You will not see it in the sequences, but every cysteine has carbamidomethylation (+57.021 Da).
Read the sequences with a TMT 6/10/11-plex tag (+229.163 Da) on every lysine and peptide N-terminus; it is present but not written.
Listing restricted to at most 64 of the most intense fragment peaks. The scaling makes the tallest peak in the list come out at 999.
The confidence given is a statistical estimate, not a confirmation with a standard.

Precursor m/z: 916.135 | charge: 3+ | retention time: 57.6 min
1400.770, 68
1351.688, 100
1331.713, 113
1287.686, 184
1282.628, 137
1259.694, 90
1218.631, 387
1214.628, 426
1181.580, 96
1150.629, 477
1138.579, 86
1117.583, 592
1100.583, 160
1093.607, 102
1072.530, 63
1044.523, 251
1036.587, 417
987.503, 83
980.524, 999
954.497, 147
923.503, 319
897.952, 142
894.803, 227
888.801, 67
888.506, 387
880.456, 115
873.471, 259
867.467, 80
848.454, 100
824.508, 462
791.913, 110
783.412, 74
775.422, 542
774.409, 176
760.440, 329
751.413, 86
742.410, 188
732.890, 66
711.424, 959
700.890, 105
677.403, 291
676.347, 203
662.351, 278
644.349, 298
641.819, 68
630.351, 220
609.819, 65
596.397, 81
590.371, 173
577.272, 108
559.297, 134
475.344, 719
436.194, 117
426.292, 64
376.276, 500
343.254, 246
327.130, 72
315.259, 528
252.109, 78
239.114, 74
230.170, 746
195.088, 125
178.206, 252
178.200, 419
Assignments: [(230.17, "tag ion"), (252.11, "GGH internal"), (315.26, "a1"), (327.13, "PDGG internal"), (343.25, "b1"), (376.28, "y1"), (426.29, "b2-CH4SO"), (475.34, "y2"), (577.27, "PDGGHL internal"), (590.37, "y3"), (596.40, "b4-CH4SO"), (609.82, "y9-CH4SO++"), (641.82, "y9++"), (676.35, "b11++"), (677.40, "y4"), (711.42, "b5-CH4SO"), (732.89, "b12++"), (760.44, "y5-CH4SO"), (774.41, "b13-H2O++"), (775.42, "b5"), (783.41, "b13++"), (824.51, "b6-CH4SO"), (880.46, "b15++"), (888.51, "b6"), (894.80, "prec-CH4SO+++"), (923.50, "y6-CH4SO"), (980.52, "y7-CH4SO"), (987.50, "y6"), (1036.59, "b8-CH4SO"), (1044.52, "y7"), (1093.61, "b9-CH4SO"), (1100.58, "b8"), (1117.58, "y8-CH4SO"), (1150.63, "b10-CH4SO"), (1181.58, "y8"), (1214.63, "b10"), (1218.63, "y9-CH4SO"), (1282.63, "y9"), (1287.69, "b11-CH4SO"), (1331.71, "y10-CH4SO"), (1351.69, "b11"), (1400.77, "b12-CH4SO")]
Best hit: IM[Oxidation]GLDLPDGGHLTHGYM[Oxidation]SDVK
Certainty: confident, 99%
Modifications: oxidation on M2 and oxidation on M17; Calculated monoisotopic mass: 2745.3872 Da; Share of listed intensity explained: 78%; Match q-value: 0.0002; Measured neutral mass: 2745.383 Da

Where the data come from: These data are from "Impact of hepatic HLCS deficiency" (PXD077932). The sample analysed here came from Mus musculus. Experimental condition: run type: fraction series; material: liver; genotype: Hlcs floxed; time: 24 h fasted; tmt mix: eGFP-injected control and iCre-injected Hlcs liver knockout; fraction: 5. Enzyme used for proteolysis: trypsin. Spectra were recorded on Orbitrap Fusion Lumos using HCD fragmentation.